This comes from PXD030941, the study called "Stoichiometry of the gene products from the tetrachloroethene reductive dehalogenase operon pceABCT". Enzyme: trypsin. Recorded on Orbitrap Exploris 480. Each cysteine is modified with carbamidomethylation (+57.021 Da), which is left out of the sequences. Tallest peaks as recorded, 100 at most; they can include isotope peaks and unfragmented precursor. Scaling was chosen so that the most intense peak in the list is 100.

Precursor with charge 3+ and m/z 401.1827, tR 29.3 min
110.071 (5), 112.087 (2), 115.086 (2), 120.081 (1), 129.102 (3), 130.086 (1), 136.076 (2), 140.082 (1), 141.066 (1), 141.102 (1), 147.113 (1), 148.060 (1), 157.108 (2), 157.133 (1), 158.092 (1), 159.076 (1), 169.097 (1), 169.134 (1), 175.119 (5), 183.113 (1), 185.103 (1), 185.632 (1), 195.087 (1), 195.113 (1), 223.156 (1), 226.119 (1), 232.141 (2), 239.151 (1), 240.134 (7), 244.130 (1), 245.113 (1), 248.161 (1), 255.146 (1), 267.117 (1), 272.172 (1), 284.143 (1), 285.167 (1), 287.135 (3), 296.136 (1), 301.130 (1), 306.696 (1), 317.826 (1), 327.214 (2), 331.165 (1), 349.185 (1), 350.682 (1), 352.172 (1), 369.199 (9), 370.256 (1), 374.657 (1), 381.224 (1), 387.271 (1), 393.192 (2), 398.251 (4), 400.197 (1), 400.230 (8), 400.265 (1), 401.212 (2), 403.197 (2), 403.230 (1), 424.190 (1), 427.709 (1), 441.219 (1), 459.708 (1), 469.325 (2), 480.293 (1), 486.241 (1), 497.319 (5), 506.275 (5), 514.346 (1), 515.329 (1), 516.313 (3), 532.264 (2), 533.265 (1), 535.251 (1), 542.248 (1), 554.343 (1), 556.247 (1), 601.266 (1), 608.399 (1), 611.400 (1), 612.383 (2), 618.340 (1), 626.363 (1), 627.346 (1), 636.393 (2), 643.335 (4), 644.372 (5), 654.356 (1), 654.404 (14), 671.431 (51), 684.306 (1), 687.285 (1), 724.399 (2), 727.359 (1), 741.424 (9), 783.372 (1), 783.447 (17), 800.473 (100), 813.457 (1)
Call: GEPAVM[+15.9949]DHSSR (uncertain, 60%); something unlisted (uncertain, 40%)
Measured neutral mass: 1200.526 Da
Matched peaks: 110.071 imm. H, 112.087 imm. R-NH3, 157.108 y1-H2O, 158.092 y1-NH3, 159.076 a2, 175.119 y1, 349.185 y3, 374.657 y6²⁺, 424.190 y7²⁺, 427.709 y8-CH4SO²⁺, 459.708 y8²⁺, 486.241 y4, 601.266 b6, 684.306 y6-CH4SO, 783.372 y7-CH4SO
Likely co-fragmented peptide: TGHIMSR, 2+, precursor 401.21. Ions: 296.136 b3, 393.192 y3, 506.275 y4, 643.335 y5